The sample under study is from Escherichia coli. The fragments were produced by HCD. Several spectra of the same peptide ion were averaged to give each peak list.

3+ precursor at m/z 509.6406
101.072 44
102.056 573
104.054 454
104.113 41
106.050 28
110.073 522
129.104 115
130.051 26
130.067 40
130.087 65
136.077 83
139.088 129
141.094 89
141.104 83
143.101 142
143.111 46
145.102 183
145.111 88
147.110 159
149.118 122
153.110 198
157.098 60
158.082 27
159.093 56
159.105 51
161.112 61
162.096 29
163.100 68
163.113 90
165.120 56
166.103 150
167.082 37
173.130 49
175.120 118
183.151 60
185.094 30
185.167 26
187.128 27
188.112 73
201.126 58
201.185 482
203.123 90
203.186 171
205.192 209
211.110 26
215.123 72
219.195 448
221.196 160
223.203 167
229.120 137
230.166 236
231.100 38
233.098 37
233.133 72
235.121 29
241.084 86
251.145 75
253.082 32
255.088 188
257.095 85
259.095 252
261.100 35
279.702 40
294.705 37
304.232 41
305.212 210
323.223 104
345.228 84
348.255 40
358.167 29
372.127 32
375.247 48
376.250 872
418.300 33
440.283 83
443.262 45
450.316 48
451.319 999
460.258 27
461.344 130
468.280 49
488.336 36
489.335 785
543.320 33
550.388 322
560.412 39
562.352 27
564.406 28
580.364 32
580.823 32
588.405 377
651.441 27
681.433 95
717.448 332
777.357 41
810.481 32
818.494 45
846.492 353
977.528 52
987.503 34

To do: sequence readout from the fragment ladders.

The precursor has m/z 509.6406 and charge 3+, which gives a neutral mass of 1525.900 Da.

y ladder, read from the C-terminal end, beginning with water plus a proton (19.018):
y1 451.319: +432.301 = K(+304.21)
y2 550.388: +99.069 = V
y3 681.433: +131.045 = M
y4 810.481: +129.048 = E
The gap from the last y ion to the whole peptide (MH+) is 716.43, which corresponds to an unassigned stretch

b series, reading in from the N-terminus, initial value a proton (1.007):
b1 376.250: +375.243 = A with the terminal +304.21
b2 489.335: +113.085 = L/I
b3 588.405: +99.070 = V
b4 717.448: +129.043 = E
b5 846.492: +129.044 = E
b6 977.528: +131.036 = M
Between the last b ion and the whole peptide (MH+ - H2O): 531.37 = a gap that could be K(+304.21) + V

The matched peptide reads [iTRAQ8plex]-AIVEEMVK[iTRAQ8plex] and has a calculated mass of 1525.900 Da. Caveat: nothing in these steps tells L from I.

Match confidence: 99%
Ions assigned: 451.319 y1 | 550.388 y2 | 681.433 y3 | 810.481 y4 | 376.250 b1 | 489.335 b2 | 588.405 b3 | 717.448 b4 | 846.492 b5 | 977.528 b6 | 348.255 a1 | 461.344 a2 | 560.412 a3 | 818.494 a5 | 358.167 VEE internal | 102.056 immonium E | 104.054 immonium M | 305.212 intact tag